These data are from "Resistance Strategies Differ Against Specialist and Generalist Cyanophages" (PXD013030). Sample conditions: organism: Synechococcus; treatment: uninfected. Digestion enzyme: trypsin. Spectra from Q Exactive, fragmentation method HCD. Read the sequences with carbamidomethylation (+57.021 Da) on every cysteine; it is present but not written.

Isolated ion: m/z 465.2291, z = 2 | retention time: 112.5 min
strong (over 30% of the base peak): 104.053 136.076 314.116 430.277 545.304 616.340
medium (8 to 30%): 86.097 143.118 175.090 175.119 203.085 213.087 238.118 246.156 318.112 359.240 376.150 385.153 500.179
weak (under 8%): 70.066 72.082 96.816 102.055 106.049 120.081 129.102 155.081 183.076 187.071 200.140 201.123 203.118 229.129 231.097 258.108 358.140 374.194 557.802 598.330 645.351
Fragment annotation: 175.119 = y1 +R; 246.156 = y2 +A; 359.240 = y3 +L; 430.277 = y4 +A; 545.304 = y5 +D; 616.340 = y6 +A; 374.194 = y7²⁺ +M; 183.076 = b2 +[Gln->pyro-Glu]-QA; 314.116 = b3 +M; 385.153 = b4 +A; 500.179 = b5 +D; 229.129 = y2-NH3; 598.330 = y6-H2O; 155.081 = a2; 175.090 = int AM-CO; 187.071 = int AD; 203.085 = int AM; 258.108 = int ADA; 318.112 = int MAD; 86.097 = imm L/I; 104.053 = imm M
Best candidate: [Gln->pyro-Glu]-QAMADALAR - high
Modified residues: cyclisation to pyroglutamate on the N-terminus
Calculated mass: 928.4437 Da
Mass error: -0.0 ppm
Backbone bonds with an ion: 7 of 8
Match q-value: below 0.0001